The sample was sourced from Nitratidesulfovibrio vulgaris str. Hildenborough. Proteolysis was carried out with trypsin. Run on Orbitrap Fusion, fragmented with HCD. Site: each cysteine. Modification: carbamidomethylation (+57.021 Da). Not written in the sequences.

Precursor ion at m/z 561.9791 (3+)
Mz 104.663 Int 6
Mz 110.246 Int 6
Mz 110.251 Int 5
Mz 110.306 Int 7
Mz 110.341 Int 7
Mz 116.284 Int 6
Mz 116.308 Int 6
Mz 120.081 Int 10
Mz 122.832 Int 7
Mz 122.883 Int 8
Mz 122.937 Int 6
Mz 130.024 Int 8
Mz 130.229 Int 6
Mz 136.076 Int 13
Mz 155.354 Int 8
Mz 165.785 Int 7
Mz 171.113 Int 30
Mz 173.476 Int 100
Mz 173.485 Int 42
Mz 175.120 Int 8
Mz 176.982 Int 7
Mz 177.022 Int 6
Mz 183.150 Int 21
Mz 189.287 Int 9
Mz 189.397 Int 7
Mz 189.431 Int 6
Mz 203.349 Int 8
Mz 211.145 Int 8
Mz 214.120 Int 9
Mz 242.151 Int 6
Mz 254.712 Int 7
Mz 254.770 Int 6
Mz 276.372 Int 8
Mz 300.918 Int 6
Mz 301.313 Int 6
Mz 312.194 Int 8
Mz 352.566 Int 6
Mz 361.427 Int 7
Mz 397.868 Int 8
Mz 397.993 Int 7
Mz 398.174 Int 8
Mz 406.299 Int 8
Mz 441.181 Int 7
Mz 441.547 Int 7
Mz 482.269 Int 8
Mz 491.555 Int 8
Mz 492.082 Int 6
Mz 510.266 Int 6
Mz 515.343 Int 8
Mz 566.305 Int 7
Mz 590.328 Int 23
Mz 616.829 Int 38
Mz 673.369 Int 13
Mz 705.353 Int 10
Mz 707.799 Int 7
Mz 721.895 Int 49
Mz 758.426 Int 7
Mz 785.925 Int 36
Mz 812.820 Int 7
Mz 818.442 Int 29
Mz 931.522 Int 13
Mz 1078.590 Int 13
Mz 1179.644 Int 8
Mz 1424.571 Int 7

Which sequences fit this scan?
#1 LGAPLTILCDDALRR	almost certain

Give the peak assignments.
175.120 y1, 515.343 y4, 566.305 y9++, 616.829 y10++, 673.369 y11++, 721.895 y12++, 785.925 y14++, 171.113 b2, 242.151 b3, 312.194 internal-PLT
Likely also present: VGGAGYTFILDETGKR (3+, m/z 561.96): 214.120 b3, 590.328 y5, 705.353 y6, 818.442 y7, 931.522 y8, 1078.590 y9, 1179.644 y10